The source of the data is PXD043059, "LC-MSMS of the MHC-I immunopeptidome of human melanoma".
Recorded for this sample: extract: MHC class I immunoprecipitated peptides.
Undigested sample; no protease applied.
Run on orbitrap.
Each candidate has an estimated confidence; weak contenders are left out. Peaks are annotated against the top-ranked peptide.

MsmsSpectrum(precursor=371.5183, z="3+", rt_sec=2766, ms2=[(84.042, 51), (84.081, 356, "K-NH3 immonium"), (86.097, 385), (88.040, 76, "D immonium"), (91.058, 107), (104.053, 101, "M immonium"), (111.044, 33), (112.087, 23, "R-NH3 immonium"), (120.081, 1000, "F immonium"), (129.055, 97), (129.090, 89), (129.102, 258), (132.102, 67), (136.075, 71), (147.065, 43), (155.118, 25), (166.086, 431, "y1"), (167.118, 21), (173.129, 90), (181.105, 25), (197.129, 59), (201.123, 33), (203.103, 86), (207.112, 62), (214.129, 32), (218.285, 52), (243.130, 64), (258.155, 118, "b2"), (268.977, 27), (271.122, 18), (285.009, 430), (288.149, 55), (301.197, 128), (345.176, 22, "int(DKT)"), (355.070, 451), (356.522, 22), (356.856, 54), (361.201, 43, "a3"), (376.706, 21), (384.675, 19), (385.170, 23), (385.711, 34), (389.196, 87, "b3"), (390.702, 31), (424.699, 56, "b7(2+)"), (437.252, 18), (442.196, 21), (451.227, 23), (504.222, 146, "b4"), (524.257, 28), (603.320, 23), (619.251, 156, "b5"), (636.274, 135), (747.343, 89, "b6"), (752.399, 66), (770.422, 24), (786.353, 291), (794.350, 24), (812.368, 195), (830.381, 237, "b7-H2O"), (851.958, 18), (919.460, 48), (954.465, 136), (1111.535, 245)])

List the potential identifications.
{"RTMDDKTVF": "confident"}

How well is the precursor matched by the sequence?
Calc. m/z 371.5183, error -0.1 ppm.

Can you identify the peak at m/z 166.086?
The peak at m/z 166.086 belongs to y1, i.e. the last residue (F), charge 1+.

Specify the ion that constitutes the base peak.
What appears at m/z 120.081 is F immonium, namely the immonium ion of phenylalanine.